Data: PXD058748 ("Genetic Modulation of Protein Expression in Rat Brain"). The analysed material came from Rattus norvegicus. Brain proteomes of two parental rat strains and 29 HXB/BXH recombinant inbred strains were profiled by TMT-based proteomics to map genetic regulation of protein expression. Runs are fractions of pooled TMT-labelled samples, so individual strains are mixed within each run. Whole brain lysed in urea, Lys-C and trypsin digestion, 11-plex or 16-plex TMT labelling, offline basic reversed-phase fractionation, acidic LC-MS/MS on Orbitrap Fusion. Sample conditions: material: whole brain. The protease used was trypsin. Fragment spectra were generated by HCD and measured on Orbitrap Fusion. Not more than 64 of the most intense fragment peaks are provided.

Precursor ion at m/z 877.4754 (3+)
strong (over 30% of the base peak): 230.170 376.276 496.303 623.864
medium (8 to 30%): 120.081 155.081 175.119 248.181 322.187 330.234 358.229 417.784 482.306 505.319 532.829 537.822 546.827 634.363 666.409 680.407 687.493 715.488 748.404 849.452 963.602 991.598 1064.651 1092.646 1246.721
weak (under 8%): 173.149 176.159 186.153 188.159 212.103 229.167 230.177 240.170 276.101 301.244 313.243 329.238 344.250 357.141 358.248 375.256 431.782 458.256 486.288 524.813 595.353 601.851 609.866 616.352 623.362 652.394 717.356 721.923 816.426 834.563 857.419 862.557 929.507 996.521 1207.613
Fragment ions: y1 +K[+229.1629] 376.276 | y2 +E 505.319 | y3 +E 634.363 | y4 +N 748.404 | y5 +T 849.452 | y6 +F 996.521 | b1 +[+229.1629]-Q 358.229 | b2 +K[+229.1629] 715.488 | b2++ 358.248 | b3 +F 862.557 | b3++ 431.782 | b4 +E 991.598 | b4++ 496.303 | b5 +T 1092.646 | b5++ 546.827 | b6++ +P 595.353 | b7 +G 1246.721 | b7++ 623.864 | b8++ +I 680.407 | y3-H2O 616.352 | y8-CH4SO 1207.613 | b5-H2O++ 537.822 | a1 330.234 | a2 687.493 | a3 834.563 | a4 963.602 | a5 1064.651 | PG internal 155.081 | M[+15.9949]Q internal 276.101 | imm F 120.081 | cleaved tag 230.170
Ranking: {"[+229.1629]-QK[+229.1629]FETPGIM[+15.9949]QFTNEEK[+229.1629]": "high"}
PTMs: a TMT 6/10/11-plex tag on the N-terminus, a TMT 6/10/11-plex tag on K2, oxidation on M9 and a TMT 6/10/11-plex tag on K16
Calculated monoisotopic mass: 2629.4030 Da
Precursor error: +0.5 ppm
Bond coverage: 14 of 15
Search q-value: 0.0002
From protein: 2-oxoglutarate dehydrogenase complex component E1 (Ogdh, Q5XI78)
Location: 236-251
Protein's organism: Rattus norvegicus
Observed mass: 2629.404 Da
Residues the ladder does not order: M9-Q10